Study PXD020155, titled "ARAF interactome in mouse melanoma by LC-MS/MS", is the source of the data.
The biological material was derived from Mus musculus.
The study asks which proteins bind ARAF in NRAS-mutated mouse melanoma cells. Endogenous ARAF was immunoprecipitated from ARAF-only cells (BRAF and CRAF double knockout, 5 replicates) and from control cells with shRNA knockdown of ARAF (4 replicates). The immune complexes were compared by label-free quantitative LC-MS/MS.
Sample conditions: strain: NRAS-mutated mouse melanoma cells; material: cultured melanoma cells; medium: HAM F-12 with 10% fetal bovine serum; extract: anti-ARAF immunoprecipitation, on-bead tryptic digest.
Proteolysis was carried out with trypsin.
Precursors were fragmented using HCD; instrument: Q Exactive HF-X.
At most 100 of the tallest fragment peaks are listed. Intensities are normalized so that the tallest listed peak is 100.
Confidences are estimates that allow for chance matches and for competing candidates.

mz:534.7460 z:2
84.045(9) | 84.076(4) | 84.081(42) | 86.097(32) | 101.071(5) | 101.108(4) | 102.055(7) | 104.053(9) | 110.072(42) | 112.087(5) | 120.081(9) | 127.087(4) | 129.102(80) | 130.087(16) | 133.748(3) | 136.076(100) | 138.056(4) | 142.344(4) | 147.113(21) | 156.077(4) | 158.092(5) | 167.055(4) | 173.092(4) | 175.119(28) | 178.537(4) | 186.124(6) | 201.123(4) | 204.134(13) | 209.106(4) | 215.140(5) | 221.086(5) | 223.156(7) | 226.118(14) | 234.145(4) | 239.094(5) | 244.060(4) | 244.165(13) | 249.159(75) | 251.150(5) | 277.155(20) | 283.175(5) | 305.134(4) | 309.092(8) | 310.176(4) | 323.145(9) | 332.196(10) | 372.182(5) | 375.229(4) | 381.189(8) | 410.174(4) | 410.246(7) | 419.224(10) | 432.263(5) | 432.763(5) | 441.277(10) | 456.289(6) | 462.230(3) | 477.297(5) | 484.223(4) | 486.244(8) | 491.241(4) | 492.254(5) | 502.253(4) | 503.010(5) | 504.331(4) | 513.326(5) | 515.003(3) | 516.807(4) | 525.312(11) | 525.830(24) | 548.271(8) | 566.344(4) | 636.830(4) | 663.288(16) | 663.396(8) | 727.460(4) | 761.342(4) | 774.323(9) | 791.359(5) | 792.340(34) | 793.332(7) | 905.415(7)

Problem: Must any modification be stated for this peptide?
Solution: No, none to report.

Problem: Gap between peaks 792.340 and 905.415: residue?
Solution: The separation is 113.075, consistent with leucine or isoleucine (L/I) at residue mass 113.084.

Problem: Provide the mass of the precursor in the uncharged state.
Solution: Using (m/z − 1.00728) × 2, the mass is 1067.477 Da.

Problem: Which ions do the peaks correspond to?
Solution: imm Y at 136.076, y1-H2O+ at 129.102, a2+ at 249.159, imm K-NH3 at 84.081, y7+ at 792.340, imm L/I at 86.097, y1+ at 147.113, b2+ at 277.155, y1-NH3+ at 130.087, y6+ at 663.288, y2+ at 204.134, y4+ at 419.224, y3+ at 332.196, y7-H2O+ at 774.323, y6-H2O++ at 323.145, imm E-H2O at 84.045, y5+ at 548.271, y8+ at 905.415, imm E at 102.055, y2-H2O+ at 186.124, imm Q at 101.071, imm K at 101.108

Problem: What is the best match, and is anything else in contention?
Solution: YLEDESQGK
Reliability: 99%

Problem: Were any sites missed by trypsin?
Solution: None present.

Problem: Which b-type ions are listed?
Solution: b2.